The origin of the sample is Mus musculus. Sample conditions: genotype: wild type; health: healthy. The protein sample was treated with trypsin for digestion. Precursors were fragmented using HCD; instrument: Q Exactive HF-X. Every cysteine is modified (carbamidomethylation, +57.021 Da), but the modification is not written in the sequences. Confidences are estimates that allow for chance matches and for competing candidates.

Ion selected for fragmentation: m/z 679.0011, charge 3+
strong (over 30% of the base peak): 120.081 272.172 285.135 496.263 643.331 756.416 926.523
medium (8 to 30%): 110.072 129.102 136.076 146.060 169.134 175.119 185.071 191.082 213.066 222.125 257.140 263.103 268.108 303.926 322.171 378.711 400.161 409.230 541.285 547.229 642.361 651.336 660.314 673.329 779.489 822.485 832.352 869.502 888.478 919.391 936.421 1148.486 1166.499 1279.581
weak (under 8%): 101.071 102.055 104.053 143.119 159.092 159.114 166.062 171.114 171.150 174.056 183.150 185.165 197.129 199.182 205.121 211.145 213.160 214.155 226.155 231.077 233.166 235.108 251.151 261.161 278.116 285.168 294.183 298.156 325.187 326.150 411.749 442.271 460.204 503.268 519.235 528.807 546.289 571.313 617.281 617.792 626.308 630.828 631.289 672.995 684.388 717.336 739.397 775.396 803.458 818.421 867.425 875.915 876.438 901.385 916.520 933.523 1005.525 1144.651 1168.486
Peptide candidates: {"FHDFLGDSW(+3.99)GILFSHPR": "probable, 90%"}
Mods: oxidation to kynurenine on W9
Molecular formula: C96H131N25O25
Mass error: +3.3 ppm
Intensity explained: 63%
Bonds covered: 15 of 16
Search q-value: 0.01
Protein: Peroxiredoxin-6 (Prdx6, O08709)
Protein positions: 25-41
Taxon: Mus musculus
Neutral mass: 2033.981 Da
Order not shown by the fragments: F1-H2
Peak labels: y6 (756.416); y5 (643.331); b2 (285.135); y4 (496.263); immonium F (120.081); y2 (272.172); y8 (926.523); b5 (660.314); b10 (1166.499); b3 (400.161); immonium H (110.072); b7 (832.352); b8 (919.391); y3 (409.230); y6^2 (378.711); b4 (547.229); y7 (869.502); a2 (257.140); y1 (175.119); b10-18 (1148.486); int(DF) (263.103); b11 (1279.581); parent-17^3 (673.329); y5^2 (322.171); b11-18^2 (631.289); b6 (717.336); int(FL-28) (233.166); int(LG-28) (143.119); b8^2 (460.204); int(FS) (235.108); int(LG) (171.114); int(FL) (261.161); y15-17^2 (867.425); parent-18^3 (672.995); y3^2 (205.121); y14^2 (818.421); y6-17 (739.397); b8-18 (901.385); y5-17 (626.308); int(SW(+3.99)) (278.116); immonium W (159.092); a4 (519.235)